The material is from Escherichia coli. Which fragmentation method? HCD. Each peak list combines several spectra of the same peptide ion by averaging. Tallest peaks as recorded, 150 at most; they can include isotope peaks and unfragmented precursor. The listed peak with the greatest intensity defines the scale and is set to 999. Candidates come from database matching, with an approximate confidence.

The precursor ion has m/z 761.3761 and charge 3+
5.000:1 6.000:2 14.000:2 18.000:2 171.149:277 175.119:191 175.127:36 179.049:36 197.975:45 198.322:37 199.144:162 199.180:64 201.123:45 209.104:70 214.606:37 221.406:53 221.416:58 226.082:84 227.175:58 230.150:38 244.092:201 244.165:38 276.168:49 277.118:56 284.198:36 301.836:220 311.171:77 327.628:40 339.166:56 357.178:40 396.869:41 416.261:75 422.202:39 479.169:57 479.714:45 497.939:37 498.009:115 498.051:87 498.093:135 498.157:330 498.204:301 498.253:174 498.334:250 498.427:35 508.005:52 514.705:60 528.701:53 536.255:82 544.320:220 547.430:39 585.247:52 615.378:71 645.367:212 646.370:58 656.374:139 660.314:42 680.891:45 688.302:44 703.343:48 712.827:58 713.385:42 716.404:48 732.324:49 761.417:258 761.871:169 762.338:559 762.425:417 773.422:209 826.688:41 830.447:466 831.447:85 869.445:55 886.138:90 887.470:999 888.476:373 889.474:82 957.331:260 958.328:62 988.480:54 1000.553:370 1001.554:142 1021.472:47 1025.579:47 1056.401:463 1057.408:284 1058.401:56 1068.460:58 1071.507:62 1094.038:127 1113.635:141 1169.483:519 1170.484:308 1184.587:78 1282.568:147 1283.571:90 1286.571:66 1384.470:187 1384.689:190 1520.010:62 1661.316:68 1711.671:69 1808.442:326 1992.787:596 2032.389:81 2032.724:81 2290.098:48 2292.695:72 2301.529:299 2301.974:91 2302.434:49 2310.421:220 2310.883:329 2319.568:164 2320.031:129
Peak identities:
* 887.470 = y11+
* 1169.483 = b10+
* 830.447 = y10+
* 1056.401 = b9+
* 888.476 = y11+ isotope
* 1000.553 = y12+
* 1170.484 = b10+ isotope
* 1057.408 = b9+ isotope
* 957.331 = b8+
* 544.320 = y6+
* 645.367 = y7+
* 773.422 = y9+
* 175.119 = y1+
* 1282.568 = b11+
* 1001.554 = y12+ isotope
* 1113.635 = y13+
* 1283.571 = b11+ isotope
* 831.447 = y10+ isotope
* 536.255 = b10-H3PO4++
* 889.474 = y11+ 2nd isotope
* 1184.587 = b11-H3PO4+
* 416.261 = y4+
* 1071.507 = b10-H3PO4+
* 958.328 = b8+ isotope
* 646.370 = y7+ isotope
* 479.169 = b8++
* 1058.401 = b9+ 2nd isotope
* 528.701 = b9++
* 585.247 = b10++
* 716.404 = y8+
* 479.714 = b9-H3PO4++
* 284.198 = IIG internal
Candidate: TRDS(+79.97)QSSDVIIIGGGATGAGIAR
Confidence: speculative, 35%
Also possible: TRDSQS(+79.97)SDVIIIGGGATGAGIAR (speculative, 30%); TRDSQSS(+79.97)DVIIIGGGATGAGIAR (speculative, 15%); T(+79.97)RDSQSSDVIIIGGGATGAGIAR (speculative, 15%)
Localization is not certain.
Protein's organism: Escherichia coli